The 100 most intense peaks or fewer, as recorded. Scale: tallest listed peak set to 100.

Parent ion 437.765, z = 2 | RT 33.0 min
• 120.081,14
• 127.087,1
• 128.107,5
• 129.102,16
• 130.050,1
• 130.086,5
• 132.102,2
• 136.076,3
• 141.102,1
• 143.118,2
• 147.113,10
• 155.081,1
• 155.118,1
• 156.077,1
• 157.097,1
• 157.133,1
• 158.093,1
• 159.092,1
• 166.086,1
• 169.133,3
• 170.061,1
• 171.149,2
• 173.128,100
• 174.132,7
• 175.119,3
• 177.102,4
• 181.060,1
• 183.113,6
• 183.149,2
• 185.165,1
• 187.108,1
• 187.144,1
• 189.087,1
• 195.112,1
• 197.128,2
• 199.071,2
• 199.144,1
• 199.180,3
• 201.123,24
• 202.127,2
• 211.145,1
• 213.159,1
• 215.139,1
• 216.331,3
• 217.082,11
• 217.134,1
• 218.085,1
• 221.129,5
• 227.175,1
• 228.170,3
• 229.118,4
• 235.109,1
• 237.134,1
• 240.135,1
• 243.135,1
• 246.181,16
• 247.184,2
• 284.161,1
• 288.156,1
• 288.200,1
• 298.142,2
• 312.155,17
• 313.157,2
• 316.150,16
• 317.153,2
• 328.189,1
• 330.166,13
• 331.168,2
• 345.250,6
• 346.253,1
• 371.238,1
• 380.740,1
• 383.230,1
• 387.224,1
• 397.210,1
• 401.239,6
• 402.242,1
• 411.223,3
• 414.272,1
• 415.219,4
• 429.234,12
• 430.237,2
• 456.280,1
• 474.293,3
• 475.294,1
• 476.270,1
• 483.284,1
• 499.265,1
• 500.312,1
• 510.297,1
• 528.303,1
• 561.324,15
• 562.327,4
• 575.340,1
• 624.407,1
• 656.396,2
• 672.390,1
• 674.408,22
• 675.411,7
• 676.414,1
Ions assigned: y1 +K 147.113 | y2 +V 246.181 | y3 +V 345.250 | y4 +E 474.293 | y5 +S 561.324 | y6 +L 674.408 | b2 +SL 201.123 | b4 +LS 401.239 | y1-H2O 129.102 | y1-NH3 130.086 | y2-H2O 228.170 | y4-H2O 456.280 | y6-H2O 656.396 | b2-H2O 183.113 | b4-H2O 383.230 | a2 173.128 | int. VV-CO 171.149 | int. SE-CO 189.087 | int. SE-H2O 199.071 | int. VV 199.144 | int. LL-CO 199.180 | int. SE 217.082 | int. LL 227.175 | int. EV 229.118 | int. SEV-H2O 298.142 | int. LSE-H2O 312.155 | int. SEV 316.150 | int. EVV 328.189 | int. LSE 330.166 | int. SEVV 415.219 | int. LSEV 429.234 | a2 iso1 174.132 | b2 iso1 202.127 | int. SE iso1 218.085 | y2 iso1 247.184 | int. LSE-H2O iso1 313.157 | int. SEV iso1 317.153 | int. LSE iso1 331.168 | y3 iso1 346.253 | b4 iso1 402.242 | int. LSEV iso1 430.237 | y4 iso1 475.294 | y5 iso1 562.327 | y6 iso1 675.411 | y6 iso2 676.414
Ranking:
1. SLLSEVVK, 99%
Modified residues: none
Molecular formula: C39H71N9O13
Calculated monoisotopic mass: 873.5171 Da
Intensity explained: 79%
Backbone bonds with an ion: 6 of 7
Precursor neutral mass: 873.515 Da
Stretches of unproven order: S1-L2

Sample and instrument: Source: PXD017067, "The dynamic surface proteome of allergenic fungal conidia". Sample conditions: organism: Alternaria alternata; material: resting conidia. The peptides come from proteins digested with trypsin. The experiment used Q Exactive as its mass spectrometer.